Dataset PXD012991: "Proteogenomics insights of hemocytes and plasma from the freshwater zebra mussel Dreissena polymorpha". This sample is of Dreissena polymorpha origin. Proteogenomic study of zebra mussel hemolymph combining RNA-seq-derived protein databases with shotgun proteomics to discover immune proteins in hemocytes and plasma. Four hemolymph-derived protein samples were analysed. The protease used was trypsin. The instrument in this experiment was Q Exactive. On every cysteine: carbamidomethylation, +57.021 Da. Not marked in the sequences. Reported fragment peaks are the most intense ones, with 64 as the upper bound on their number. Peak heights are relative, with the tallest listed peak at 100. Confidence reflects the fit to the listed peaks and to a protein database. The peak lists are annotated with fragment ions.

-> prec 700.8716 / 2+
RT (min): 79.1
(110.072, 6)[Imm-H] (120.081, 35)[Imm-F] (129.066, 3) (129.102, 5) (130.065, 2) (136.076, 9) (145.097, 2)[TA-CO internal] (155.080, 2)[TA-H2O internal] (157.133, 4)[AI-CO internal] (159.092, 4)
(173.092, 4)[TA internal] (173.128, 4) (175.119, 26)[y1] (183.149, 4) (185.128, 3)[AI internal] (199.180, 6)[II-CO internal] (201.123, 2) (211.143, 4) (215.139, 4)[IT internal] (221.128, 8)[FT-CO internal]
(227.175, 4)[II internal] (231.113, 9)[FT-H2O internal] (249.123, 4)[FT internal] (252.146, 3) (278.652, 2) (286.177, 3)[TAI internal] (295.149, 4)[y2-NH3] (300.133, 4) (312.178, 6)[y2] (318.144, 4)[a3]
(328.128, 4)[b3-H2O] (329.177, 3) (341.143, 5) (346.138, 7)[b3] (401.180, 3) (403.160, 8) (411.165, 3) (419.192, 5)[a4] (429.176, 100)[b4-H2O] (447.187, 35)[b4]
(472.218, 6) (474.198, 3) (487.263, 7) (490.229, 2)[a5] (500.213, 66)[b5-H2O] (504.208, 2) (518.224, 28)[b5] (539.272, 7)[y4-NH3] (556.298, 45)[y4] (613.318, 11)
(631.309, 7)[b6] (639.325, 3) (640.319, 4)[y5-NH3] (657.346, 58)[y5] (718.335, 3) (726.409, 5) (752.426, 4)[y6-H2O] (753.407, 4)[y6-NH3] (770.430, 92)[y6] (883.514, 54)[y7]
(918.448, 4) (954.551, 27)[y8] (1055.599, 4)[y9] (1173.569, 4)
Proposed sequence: (pyro)-QSFTAIITPFHR
ID confidence: confident, 99%
Modified residues: cyclisation to pyroglutamate on the N-terminus | Formula: C66H97N17O17 | Mass error: +2.7 ppm | Matched intensity: 86% | Bonds covered: 8 of 11 | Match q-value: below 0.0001 | Protein: Uncharacterized protein (DPMN_171593, A0A9D4E1G3) | Residues: 192-203 | Taxon: Dreissena polymorpha | Measured neutral mass: 1399.729 Da